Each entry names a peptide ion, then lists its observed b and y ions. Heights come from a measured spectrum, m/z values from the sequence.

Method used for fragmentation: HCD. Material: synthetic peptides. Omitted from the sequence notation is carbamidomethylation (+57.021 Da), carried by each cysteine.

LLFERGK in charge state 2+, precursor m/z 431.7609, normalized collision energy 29
147.113	2	y1
227.175	13	b2
318.677	9	y5 2+
360.235	3	y3
375.219	13	y6 2+
489.278	10	y4
636.346	100	y5
749.430	26	y6

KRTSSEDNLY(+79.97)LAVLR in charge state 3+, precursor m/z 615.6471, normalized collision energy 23
175.119	9	y1
288.203	17	y2
345.182	2	b6 2+
387.271	26	y3
402.696	33	b7 2+
458.309	44	y4
459.717	27	b8 2+
464.257	27	y7 2+
516.259	75	b9 2+
521.278	19	y8 2+
571.393	84	y5
578.792	4	y9 2+
637.774	89	b10 2+
686.829	2	y11 2+
689.358	9	b6
694.316	33	b11 2+
729.835	30	b12 2+
730.345	18	y12 2+
779.369	14	b13 2+
804.385	21	b7
814.422	100	y6
835.911	7	b14 2+
858.919	3	y14 2+
918.428	17	b8
927.506	17	y7
1041.549	9	y8

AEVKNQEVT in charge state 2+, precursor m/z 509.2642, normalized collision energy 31
120.066	50	y1
201.087	82	b2
219.134	22	y2
300.155	7	b3
400.201	18	b7 2+
542.293	7	b5
670.352	39	b6
718.373	20	y6
799.394	100	b7
817.441	12	y7
898.463	10	b8

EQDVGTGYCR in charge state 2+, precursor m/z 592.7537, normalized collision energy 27
175.119	3	y1
258.108	8	b2
335.150	6	y2
373.135	8	b3
472.204	2	b4
498.213	5	y3
555.234	23	y4
656.282	14	y5
713.304	100	y6
812.372	14	y7
927.399	28	y8

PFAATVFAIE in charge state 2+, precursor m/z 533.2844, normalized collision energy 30
148.060	100	y1
261.145	60	y2
316.166	23	b3
387.203	18	b4
488.250	26	b5
587.319	47	b6
734.387	35	b7
805.424	18	b8

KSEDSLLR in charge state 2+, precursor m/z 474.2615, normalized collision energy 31
175.119	13	y1
216.134	4	b2
288.203	2	y2
345.177	2	b3
401.287	1	y3
460.204	3	b4
488.319	21	y4
603.346	15	y5
660.320	2	b6
732.389	27	y6
773.404	2	b7
819.421	100	y7

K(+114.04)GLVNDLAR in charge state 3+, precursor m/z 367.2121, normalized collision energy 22
175.119	8	y1
180.124	3	y3 2+
237.637	1	y4 2+
246.156	69	y2
256.663	2	b4 2+
294.659	5	y5 2+
300.167	20	b2
313.685	3	b5 2+
344.193	10	y6 2+
359.240	38	y3
371.198	5	b6 2+
413.251	100	b3
474.267	42	y4
512.319	35	b4
588.310	71	y5
626.362	8	b5
687.378	8	y6
741.389	26	b6

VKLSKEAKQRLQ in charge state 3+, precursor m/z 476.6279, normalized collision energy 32
147.076	3	y1
228.171	5	b2
336.711	1	y5 2+
341.255	2	b3
372.230	5	y6 2+
416.262	3	y3
436.751	2	y7 2+
500.799	9	y8 2+
544.320	38	y4
600.857	100	y10 2+
641.404	1	b11 2+
664.904	34	y11 2+
672.415	6	y5
743.452	8	y6
872.495	9	y7
1000.590	1	y8
1087.622	1	y9